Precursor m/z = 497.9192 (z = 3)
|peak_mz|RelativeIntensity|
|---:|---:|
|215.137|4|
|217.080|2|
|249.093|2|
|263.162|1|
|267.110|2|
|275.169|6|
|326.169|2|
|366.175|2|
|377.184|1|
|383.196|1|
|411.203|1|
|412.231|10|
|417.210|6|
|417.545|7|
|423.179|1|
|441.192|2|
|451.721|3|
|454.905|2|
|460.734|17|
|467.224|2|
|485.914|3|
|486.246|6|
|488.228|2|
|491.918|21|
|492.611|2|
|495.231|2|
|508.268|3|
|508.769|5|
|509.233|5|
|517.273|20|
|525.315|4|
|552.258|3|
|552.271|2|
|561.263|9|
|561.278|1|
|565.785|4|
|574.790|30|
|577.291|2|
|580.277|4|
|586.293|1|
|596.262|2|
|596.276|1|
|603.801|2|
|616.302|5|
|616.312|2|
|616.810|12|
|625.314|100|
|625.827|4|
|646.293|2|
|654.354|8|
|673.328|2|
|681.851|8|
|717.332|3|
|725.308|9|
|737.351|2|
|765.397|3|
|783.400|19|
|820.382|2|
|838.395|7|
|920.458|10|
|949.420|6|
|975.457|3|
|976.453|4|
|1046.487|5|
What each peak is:
215.137,a2
217.080,TD internal
263.162,y5^2
267.110,HE internal
275.169,y3
326.169,b3-H2O
366.175,DLH internal
383.196,y7-H2O^2
412.231,y4
417.210,y11^3
417.545,y11^3 iso1
454.905,y12^3
460.734,y8^2
467.224,TDLH internal
491.918,precursor-H2O^3
508.268,y9-H2O^2
508.769,y9-NH3^2
509.233,LHEE internal
517.273,y9^2
525.315,y5
565.785,y10-H2O^2
574.790,y10^2
616.302,y11-H2O^2
625.314,y11^2
654.354,y6
673.328,b12^2
681.851,y12^2
765.397,y7-H2O
783.400,y7
820.382,b7-H2O
838.395,b7
920.458,y8
949.420,b8-H2O
Rank 1: EITDLHEEIHAGK
How sure: 99%
Modifications: none | Chemical formula: C64H102N18O23 | Calculated monoisotopic mass: 1490.7365 Da | Mass error: -0.5 ppm | Matched intensity: 77% | Backbone bonds with an ion: 11 of 12 | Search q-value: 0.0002 | Protein match: Uncharacterized protein (NEF87_004051, A0ABY6HWK5) | Position in protein: 9-21 | Measured neutral mass: 1490.736 Da

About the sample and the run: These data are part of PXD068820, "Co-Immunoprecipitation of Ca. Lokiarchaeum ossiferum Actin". Taxon: Candidatus Lokiarchaeum ossiferum. Recorded for this sample: material: formaldehyde-crosslinked cell lysate; treatment: anti-Lokiactin antibody pull-down; extract: immunoprecipitation, on-bead digest. Digestion protease: trypsin. MS used: timsTOF HT.